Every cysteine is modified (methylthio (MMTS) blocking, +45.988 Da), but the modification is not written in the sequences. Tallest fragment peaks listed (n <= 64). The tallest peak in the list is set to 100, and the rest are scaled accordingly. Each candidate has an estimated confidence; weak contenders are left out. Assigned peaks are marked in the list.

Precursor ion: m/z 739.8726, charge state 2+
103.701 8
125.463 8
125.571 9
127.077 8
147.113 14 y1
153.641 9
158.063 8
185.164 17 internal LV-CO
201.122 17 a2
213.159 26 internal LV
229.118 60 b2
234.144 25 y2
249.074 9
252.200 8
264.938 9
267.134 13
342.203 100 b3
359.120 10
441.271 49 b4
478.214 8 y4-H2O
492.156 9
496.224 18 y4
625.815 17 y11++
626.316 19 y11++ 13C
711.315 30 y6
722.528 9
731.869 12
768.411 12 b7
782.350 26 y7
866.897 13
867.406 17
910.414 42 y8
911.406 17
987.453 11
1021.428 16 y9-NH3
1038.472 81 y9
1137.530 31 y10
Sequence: DLLVQQASQCLSK
Match confidence: very strong
Lower-ranked matches: none in contention
Chemical formula: C61H107N17O21S2
Monoisotopic mass: 1477.7269 Da
Precursor error: +2.5 ppm
Bond coverage: 9 of 12
Order not shown by the fragments: D1-L2, S8-Q9, C10-L11

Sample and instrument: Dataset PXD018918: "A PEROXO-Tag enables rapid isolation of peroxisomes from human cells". Sampled organism(s): Homo sapiens. Recorded for this sample: strain: HEK293T; material: whole-cell lysate; extract: none (whole-cell digest); pool: Control-PEROXO and HA-PEROXO cells combined, high pH fractionated. The digestion used trypsin. Mass spectrometer: Q Exactive HF-X.